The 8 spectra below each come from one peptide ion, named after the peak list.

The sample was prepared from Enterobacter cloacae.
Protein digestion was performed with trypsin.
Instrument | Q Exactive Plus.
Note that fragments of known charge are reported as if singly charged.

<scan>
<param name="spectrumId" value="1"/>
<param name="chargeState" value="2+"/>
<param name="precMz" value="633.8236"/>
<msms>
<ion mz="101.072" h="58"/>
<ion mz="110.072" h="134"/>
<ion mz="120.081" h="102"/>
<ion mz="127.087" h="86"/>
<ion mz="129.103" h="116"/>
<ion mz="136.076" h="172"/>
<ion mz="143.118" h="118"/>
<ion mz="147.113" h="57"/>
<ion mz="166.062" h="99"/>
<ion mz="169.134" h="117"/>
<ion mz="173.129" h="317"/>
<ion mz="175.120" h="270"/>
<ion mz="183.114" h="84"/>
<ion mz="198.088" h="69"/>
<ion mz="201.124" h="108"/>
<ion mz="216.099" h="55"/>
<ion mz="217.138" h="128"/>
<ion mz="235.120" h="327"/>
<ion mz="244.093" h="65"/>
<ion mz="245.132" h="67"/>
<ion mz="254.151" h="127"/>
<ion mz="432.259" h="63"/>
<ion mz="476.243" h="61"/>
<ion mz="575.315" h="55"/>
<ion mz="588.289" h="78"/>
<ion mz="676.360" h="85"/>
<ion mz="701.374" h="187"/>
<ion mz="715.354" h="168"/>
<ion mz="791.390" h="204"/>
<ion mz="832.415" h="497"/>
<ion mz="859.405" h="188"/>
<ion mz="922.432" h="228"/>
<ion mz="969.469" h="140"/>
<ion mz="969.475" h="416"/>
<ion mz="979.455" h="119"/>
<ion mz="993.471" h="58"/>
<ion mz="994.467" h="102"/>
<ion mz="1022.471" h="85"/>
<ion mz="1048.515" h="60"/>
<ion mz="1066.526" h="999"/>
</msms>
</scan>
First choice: SIPHMLEHFR [99%]
Identified fragments: 110.072 Imm-H; 120.081 Imm-F; 173.129 a2; 175.120 y1; 183.114 b2-H2O; 201.124 b2; 217.138 ML-CO internal; 235.120 PH internal; 245.132 ML internal; 588.289 y4; 701.374 y5; 832.415 y6; 969.475 y7; 1048.515 y8-H2O; 1066.526 y8

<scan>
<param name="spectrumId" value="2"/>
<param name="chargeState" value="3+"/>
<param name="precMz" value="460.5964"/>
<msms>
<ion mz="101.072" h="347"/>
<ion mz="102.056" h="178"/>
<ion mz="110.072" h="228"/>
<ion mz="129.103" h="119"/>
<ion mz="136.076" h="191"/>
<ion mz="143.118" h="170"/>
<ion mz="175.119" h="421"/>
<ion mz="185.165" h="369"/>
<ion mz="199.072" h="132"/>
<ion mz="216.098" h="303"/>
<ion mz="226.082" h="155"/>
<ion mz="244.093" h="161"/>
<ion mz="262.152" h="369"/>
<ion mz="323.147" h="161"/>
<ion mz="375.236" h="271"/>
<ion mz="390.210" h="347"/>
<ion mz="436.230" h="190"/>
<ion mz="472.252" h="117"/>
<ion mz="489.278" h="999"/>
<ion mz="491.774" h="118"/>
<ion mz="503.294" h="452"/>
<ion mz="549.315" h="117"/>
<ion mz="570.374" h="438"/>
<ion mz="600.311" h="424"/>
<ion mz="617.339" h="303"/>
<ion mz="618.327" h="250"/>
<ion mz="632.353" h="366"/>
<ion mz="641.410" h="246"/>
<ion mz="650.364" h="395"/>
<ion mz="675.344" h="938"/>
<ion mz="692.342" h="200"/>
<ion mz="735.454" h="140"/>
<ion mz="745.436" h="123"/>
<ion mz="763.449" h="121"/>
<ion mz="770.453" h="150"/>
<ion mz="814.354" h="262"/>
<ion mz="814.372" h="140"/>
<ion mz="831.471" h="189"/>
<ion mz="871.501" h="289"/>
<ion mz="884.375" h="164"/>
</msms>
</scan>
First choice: LGQHLTLQNISR [99%]
Identified fragments: 101.072 Imm-Q; 110.072 Imm-H; 143.118 a2; 175.119 y1; 262.152 y2; 323.147 GQH internal; 375.236 y3; 436.230 b4; 472.252 y4-NH3; 489.278 y4; 549.315 b5; 600.311 y5-NH3; 617.339 y5; 632.353 b6-H2O; 650.364 b6; 735.454 a7; 745.436 b7-H2O; 763.449 b7; 831.471 y7

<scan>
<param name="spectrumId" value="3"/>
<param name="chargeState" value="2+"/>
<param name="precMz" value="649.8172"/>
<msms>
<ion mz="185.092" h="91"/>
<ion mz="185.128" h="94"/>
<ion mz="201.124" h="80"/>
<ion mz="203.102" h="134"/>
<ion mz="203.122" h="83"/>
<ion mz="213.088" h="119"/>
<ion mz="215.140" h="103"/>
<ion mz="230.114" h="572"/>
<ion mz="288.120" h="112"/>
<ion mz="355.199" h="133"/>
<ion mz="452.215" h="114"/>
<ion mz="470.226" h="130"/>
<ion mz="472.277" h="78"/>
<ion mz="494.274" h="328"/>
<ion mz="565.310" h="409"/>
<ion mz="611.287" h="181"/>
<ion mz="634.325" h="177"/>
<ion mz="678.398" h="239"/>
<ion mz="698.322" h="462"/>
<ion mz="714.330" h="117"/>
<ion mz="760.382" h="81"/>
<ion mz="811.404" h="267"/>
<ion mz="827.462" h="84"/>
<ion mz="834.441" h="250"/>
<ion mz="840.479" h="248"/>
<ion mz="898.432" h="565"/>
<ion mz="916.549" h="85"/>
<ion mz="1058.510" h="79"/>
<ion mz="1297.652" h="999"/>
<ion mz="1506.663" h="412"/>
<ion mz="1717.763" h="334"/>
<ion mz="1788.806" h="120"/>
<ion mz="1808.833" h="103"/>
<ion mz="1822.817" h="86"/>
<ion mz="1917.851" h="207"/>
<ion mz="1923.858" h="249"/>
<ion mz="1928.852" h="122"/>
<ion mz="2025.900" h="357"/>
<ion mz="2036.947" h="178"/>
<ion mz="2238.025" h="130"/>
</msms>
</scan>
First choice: ETGLSLSGLM[Oxidation]M[Oxidation]K [90%]
Identified fragments: 203.102 a2; 213.088 b2-H2O; 288.120 b3; 470.226 b5-H2O; 611.287 y5; 634.325 y6-CH4SO; 698.322 y6; 811.404 y7; 834.441 y8-CH4SO; 898.432 y8

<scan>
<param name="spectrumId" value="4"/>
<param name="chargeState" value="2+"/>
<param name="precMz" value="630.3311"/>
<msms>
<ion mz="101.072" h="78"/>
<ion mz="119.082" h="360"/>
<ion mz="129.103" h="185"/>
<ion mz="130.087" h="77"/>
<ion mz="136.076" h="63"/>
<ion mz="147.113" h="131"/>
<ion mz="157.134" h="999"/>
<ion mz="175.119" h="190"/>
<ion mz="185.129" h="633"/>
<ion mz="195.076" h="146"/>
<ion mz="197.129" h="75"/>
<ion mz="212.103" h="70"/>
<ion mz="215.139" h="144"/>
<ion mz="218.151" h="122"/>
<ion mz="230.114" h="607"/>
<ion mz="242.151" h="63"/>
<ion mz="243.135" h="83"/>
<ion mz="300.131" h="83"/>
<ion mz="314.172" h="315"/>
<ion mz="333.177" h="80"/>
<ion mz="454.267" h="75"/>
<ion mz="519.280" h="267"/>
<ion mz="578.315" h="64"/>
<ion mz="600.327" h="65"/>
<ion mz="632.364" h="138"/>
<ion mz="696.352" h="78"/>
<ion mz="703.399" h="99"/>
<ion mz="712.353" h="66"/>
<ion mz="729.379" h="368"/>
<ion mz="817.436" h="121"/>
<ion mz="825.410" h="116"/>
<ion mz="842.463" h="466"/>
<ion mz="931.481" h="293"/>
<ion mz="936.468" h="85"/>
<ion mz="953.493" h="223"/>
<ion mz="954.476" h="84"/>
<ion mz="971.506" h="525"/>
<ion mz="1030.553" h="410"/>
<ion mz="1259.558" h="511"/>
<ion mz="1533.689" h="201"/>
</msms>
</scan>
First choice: TQVNNAISVDAK [99%]
Identified fragments: 101.072 Imm-Q; 129.103 y1-H2O; 130.087 y1-NH3; 147.113 y1; 212.103 b2-H2O; 218.151 y2; 230.114 b2; 300.131 NNA internal; 333.177 y3; 519.280 y5; 632.364 y6; 703.399 y7; 817.436 y8; 931.481 y9; 1030.553 y10

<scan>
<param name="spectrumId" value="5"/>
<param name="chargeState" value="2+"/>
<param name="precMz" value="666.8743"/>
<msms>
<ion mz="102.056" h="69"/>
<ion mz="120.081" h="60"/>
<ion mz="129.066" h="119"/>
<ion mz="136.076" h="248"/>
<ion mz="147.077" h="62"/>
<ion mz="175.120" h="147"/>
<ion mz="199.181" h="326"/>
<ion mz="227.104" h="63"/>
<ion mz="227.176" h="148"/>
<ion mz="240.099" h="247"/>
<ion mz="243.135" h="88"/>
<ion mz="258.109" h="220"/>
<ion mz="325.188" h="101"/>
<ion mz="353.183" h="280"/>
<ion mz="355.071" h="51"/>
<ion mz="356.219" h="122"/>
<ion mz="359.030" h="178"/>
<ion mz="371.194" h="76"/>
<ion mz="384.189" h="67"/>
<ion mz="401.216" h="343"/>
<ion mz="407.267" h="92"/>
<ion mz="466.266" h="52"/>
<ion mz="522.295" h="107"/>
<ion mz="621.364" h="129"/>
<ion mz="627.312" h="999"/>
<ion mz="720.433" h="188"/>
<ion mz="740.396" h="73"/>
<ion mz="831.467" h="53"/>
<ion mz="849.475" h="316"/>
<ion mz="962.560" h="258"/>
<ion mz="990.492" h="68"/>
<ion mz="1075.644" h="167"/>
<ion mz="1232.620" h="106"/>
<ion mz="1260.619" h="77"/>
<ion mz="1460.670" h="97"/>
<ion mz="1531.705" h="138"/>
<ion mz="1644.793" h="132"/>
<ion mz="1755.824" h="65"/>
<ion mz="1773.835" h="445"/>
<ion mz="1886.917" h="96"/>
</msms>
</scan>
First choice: EQLLEVVDFLK [99%]
Identified fragments: 102.056 a1; 120.081 Imm-F; 240.099 b2-H2O; 258.109 b2; 353.183 b3-H2O; 356.219 LLE internal; 371.194 b3; 407.267 y3; 466.266 b4-H2O; 522.295 y4; 621.364 y5; 720.433 y6; 831.467 y7-H2O; 849.475 y7; 962.560 y8; 1075.644 y9

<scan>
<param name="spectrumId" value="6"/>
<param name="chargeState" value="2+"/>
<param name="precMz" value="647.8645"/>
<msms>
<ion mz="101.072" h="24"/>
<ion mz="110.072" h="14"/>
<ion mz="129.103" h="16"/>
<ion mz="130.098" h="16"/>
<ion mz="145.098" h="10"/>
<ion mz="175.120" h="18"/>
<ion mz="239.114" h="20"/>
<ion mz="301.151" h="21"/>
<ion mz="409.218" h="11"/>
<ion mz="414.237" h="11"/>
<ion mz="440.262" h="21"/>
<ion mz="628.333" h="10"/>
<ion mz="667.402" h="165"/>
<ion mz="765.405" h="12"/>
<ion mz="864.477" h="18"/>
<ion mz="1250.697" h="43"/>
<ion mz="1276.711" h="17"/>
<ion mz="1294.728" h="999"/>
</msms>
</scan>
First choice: TAQIVDARPAPR [90%]
Identified fragments: 101.072 Imm-Q; 145.098 a2; 175.120 y1; 301.151 b3; 414.237 b4; 440.262 y4; 628.333 b6; 667.402 y6; 765.405 y7-NH3; 864.477 y8-NH3; 1294.728 precursor

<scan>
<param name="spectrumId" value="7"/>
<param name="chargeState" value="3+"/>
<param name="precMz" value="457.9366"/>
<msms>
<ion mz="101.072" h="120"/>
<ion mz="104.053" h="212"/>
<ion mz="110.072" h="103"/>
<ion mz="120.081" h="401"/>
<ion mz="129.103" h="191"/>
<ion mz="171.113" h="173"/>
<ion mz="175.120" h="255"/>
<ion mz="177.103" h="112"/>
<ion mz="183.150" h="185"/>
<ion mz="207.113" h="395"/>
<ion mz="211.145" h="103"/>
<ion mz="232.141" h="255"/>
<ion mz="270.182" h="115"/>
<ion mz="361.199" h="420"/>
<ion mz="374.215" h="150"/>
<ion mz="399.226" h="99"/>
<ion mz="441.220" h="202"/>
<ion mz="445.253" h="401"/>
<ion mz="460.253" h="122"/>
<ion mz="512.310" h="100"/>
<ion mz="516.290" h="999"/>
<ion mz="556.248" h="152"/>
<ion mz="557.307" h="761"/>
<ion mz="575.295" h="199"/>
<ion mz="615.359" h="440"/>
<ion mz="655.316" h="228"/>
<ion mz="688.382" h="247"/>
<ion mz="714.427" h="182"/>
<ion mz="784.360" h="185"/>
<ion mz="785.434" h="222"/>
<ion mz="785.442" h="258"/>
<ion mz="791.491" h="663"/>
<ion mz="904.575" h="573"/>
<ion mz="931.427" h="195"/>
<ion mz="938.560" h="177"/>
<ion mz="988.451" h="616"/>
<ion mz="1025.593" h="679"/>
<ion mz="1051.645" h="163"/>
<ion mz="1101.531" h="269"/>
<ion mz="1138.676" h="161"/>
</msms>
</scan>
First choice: TTLTLQVVAAAQR [99%]
Identified fragments: 101.072 Imm-Q; 175.120 y1; 270.182 VVA internal; 374.215 y3; 399.226 b4-H2O; 445.253 y4; 512.310 b5-H2O; 516.290 y5; 615.359 y6; 714.427 y7

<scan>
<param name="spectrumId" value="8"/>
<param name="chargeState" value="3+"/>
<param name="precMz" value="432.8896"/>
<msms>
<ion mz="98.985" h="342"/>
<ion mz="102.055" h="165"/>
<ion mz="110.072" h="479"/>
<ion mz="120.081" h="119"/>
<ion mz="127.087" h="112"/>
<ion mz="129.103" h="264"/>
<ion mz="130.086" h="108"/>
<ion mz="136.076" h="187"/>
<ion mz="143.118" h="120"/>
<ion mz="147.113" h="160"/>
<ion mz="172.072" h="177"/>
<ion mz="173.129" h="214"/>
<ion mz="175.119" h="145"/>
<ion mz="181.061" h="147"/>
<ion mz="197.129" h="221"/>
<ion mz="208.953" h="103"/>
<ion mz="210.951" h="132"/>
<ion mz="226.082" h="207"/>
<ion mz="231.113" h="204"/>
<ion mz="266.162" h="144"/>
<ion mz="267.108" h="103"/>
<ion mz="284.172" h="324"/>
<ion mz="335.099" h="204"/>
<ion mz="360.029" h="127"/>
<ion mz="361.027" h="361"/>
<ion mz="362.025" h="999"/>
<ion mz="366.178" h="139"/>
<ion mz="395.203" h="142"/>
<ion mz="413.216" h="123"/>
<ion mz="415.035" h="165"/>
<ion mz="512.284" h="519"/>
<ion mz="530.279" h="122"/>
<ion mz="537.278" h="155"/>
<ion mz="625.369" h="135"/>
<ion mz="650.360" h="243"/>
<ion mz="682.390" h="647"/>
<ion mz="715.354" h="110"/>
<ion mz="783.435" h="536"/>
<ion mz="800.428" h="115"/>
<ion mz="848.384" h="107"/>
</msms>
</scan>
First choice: ENGNVTGIVEHK [99%]
Identified fragments: 102.055 a1; 110.072 Imm-H; 129.103 y1-H2O; 130.086 y1-NH3; 147.113 y1; 226.082 b2-H2O; 266.162 y2-H2O; 284.172 y2; 366.178 VEH internal; 395.203 y3-H2O; 413.216 y3; 512.284 y4; 625.369 y5; 682.390 y6; 783.435 y7